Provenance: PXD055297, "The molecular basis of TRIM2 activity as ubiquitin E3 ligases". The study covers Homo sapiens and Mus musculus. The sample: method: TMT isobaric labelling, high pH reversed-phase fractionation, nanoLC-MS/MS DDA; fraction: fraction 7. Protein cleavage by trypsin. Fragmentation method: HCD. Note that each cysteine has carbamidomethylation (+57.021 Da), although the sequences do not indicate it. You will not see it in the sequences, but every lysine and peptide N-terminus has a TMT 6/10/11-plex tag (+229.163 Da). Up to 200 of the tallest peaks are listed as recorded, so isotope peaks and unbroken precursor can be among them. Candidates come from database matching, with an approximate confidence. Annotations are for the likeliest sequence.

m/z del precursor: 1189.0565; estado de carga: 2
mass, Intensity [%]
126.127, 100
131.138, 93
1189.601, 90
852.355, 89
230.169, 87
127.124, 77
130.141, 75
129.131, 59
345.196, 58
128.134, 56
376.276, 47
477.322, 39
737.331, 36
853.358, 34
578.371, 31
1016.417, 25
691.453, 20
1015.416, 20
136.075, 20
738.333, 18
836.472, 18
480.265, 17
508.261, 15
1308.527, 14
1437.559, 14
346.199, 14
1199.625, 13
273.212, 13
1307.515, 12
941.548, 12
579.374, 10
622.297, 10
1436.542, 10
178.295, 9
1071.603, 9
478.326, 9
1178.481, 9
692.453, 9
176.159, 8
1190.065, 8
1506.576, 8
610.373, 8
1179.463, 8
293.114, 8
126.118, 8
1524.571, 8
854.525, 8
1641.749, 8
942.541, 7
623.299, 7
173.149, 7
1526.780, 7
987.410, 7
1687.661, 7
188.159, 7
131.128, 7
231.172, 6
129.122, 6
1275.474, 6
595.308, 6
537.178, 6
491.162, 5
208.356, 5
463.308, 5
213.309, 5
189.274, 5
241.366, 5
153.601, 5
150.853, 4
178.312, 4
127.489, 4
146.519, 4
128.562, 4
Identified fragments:
* 376.276 = y1 +K
* 477.322 = y2 +T
* 578.371 = y3 +T
* 691.453 = y4 +L
* 854.525 = y5 +Y
* 941.548 = y6 +S
* 1199.625 = y8 +EE
* 345.196 = b1 +D
* 508.261 = b2 +Y
* 622.297 = b3 +N
* 737.331 = b4 +D
* 852.355 = b5 +D
* 1015.416 = b6 +Y
* 1178.481 = b7 +Y
* 1307.515 = b8 +E
* 1506.576 = b10-NH3
* 480.265 = a2
* 293.114 = int(YE)
* 136.075 = imm(Y)
* 230.169 = whole tag
* 126.118 = tag reporter
* 126.127 = tag reporter
* 127.124 = tag reporter
* 128.134 = tag reporter
* 129.131 = tag reporter
* 130.141 = tag reporter
* 131.138 = tag reporter
* 231.172 = whole tag 13C
* 346.199 = b1 13C
* 478.326 = y2 13C
* 579.374 = y3 13C
* 623.299 = b3 13C
* 692.453 = y4 13C
* 738.333 = b4 13C
* 853.358 = b5 13C
* 1016.417 = b6 13C
* 1308.527 = b8 13C
Interpretation: DYNDDYYEESYLTTK
Probability: 99%
PTMs: only the fixed ones
Formula: C101[13C]8H155N19[15N]2O38
Monoisotopic mass: 2376.1051 Da
Explained intensity: 78%
Backbone bonds with an ion: 14 of 14
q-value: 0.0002
Species: Mus musculus